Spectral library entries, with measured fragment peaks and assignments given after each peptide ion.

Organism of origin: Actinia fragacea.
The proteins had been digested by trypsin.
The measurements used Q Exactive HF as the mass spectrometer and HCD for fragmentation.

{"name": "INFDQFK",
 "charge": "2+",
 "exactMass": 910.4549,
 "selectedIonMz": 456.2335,
 "msms": [[798.374, 100, "y6"], [684.331, 76, "y5"], [781.347, 50, "y6-NH3"], [537.264, 39, "y4"], [294.180, 38, "y2"], [405.210, 34, "y3-NH3"], [183.112, 32], [228.133, 30, "b2"], [391.159, 26, "FDQ internal"], [262.117, 24, "NF internal"], [422.237, 22, "y3"], [120.080, 22, "immonium F"], [211.107, 20, "b2-NH3"], [147.112, 19, "y1"], [101.071, 19, "immonium Q"], [129.102, 18, "y1-H2O"], [505.201, 17, "NFDQ internal"], [404.227, 17, "y3-H2O"], [244.092, 15, "DQ internal"], [234.123, 14, "NF-CO internal"], [377.143, 13, "NFD internal"], [200.138, 13, "a2"], [360.117, 11], [130.086, 10, "y1-NH3"], [394.171, 8], [141.102, 8], [488.175, 6], [652.268, 6], [694.313, 6], [382.665, 6], [263.102, 5, "FD internal"], [136.075, 5], [276.133, 5, "QF internal"], [538.226, 4, "FDQF internal"], [276.170, 4, "y2-H2O"], [303.787, 4], [131.117, 4], [155.117, 4], [646.364, 4], [520.236, 4, "y4-NH3"], [248.139, 3, "QF-CO internal"], [360.190, 3], [666.320, 3, "y5-H2O"], [763.338, 3], [510.233, 3], [330.179, 3], [373.148, 3], [419.153, 3], [764.322, 3], [607.246, 3], [635.243, 3], [502.226, 3], [726.322, 3], [479.191, 3], [624.272, 3], [124.075, 3], [684.399, 3], [375.201, 3, "b3"], [363.164, 3], [809.342, 3], [470.165, 3], [143.117, 3], [343.091, 2], [537.310, 2], [487.191, 2], [741.423, 2], [448.231, 2], [201.123, 2], [133.060, 2], [563.257, 2], [401.145, 2], [280.128, 2], [471.149, 2], [404.201, 2], [477.208, 2], [244.165, 2], [667.307, 2, "y5-NH3"], [519.252, 2, "y4-H2O"], [138.091, 2], [169.097, 2], [475.195, 2], [231.112, 2], [430.155, 2], [359.135, 2], [374.132, 2], [171.112, 2], [460.178, 2], [258.123, 2], [217.097, 2], [226.081, 2], [235.107, 2, "FD-CO internal"], [450.245, 2], [342.108, 2], [650.848, 2], [199.589, 1], [415.209, 1], [590.226, 1], [405.819, 1], [142.242, 1], [280.859, 1]]}
ID confidence: 0.99

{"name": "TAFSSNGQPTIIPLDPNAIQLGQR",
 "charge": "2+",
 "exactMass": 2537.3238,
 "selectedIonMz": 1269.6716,
 "msms": [[1321.721, 100, "y12"], [996.558, 77, "y9"], [1745.988, 37, "y16"], [1434.804, 26, "y13"], [793.346, 11, "b8"], [776.322, 9, "b8-NH3"], [1111.593, 8, "y10"], [682.317, 7], [758.311, 7], [601.341, 7, "y5"], [775.337, 6, "b8-H2O"], [360.199, 5, "y3"], [665.287, 5, "b7"], [120.081, 5, "immonium F"], [146.855, 4], [474.194, 4], [647.275, 4, "b7-H2O"], [473.283, 4, "y4"], [757.324, 4], [1548.882, 4, "y14 isotope"], [1087.512, 4, "b11-NH3"], [1217.609, 4, "b12"], [110.726, 4], [1112.578, 4], [1104.527, 3, "b11"], [175.119, 3, "y1"], [425.275, 3, "PTII internal"], [303.788, 3], [1547.883, 3, "y14"], [1321.909, 3], [320.160, 3, "b3"], [146.967, 3], [785.459, 3, "y7"], [621.262, 3], [1932.083, 3], [300.130, 3, "NGQ internal"], [510.229, 3], [312.192, 3, "PTI internal"], [1304.696, 2, "y12-NH3"], [714.424, 2, "y6"], [476.213, 2, "b5-H2O"], [407.193, 2, "b4"], [648.266, 2, "b7-NH3"], [397.281, 2], [1069.494, 2], [1727.977, 2, "y16-H2O"], [193.996, 2], [1086.514, 2, "b11-H2O"], [973.428, 2, "b10-H2O"], [1199.609, 2, "b12-H2O"], [1200.594, 2, "b12-NH3"], [604.237, 2], [110.838, 2], [979.531, 2, "y9-NH3"], [608.266, 2, "b6"], [590.256, 2, "b6-H2O"], [739.315, 2], [455.190, 2], [199.108, 2, "PT internal"], [1648.934, 2, "y15"], [194.107, 2], [493.201, 2], [603.250, 2], [611.247, 2], [947.407, 2], [862.425, 2], [387.161, 2, "SNGQ internal"], [850.437, 2], [346.138, 1, "SSNG internal"], [591.240, 1, "b6-NH3"], [173.092, 1, "b2"], [663.311, 1], [629.262, 1], [330.420, 1], [836.487, 1], [329.146, 1], [307.054, 1], [585.608, 1], [2014.285, 1], [996.661, 1], [458.206, 1], [1474.386, 1], [230.113, 1], [424.819, 1], [258.156, 1], [129.089, 1], [146.608, 1], [126.006, 1], [164.669, 1]]}
ID confidence: 0.99

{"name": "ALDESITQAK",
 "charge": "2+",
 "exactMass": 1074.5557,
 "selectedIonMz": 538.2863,
 "msms": [[157.134, 100, "a2"], [891.440, 66, "y8"], [185.129, 34, "b2"], [647.372, 29, "y6"], [447.256, 27, "y4"], [776.414, 19, "y7"], [300.155, 13, "b3"], [245.077, 11, "DE internal"], [560.340, 9, "y5"], [346.208, 8, "y3"], [218.150, 8, "y2"], [229.119, 8, "LD internal"], [332.109, 6, "DES internal"], [217.082, 6, "ES internal"], [201.124, 6, "y2-NH3"], [873.431, 6, "y8-H2O"], [314.099, 5, "DES-H2O internal"], [427.182, 5], [147.113, 5, "y1"], [758.403, 5, "y7-H2O"], [329.182, 5, "y3-NH3"], [230.113, 5, "TQ internal"], [328.198, 4, "y3-H2O"], [129.102, 4, "y1-H2O"], [745.335, 3], [136.076, 3], [528.230, 3], [1004.528, 3, "y9"], [130.086, 3, "y1-NH3"], [430.229, 3, "y4-NH3"], [301.150, 2, "TQA internal"], [445.192, 2, "LDES internal"], [546.242, 2], [656.288, 2], [284.161, 2, "SIT-H2O internal"], [200.140, 2, "y2-H2O"], [501.267, 2], [358.161, 2, "LDE internal"], [412.219, 2], [727.324, 2], [498.219, 2, "b5-H2O"], [183.113, 1], [761.402, 1], [302.171, 1, "SIT internal"], [510.221, 1], [212.103, 1, "TQ-H2O internal"], [127.087, 1], [102.055, 1, "immonium E"], [638.277, 1], [228.171, 1], [312.156, 1], [507.759, 1], [199.072, 1, "ES-H2O internal"], [674.298, 1], [629.361, 1, "y6-H2O"], [325.187, 1], [429.246, 1, "y4-H2O"], [173.129, 1]]}
ID confidence: 0.99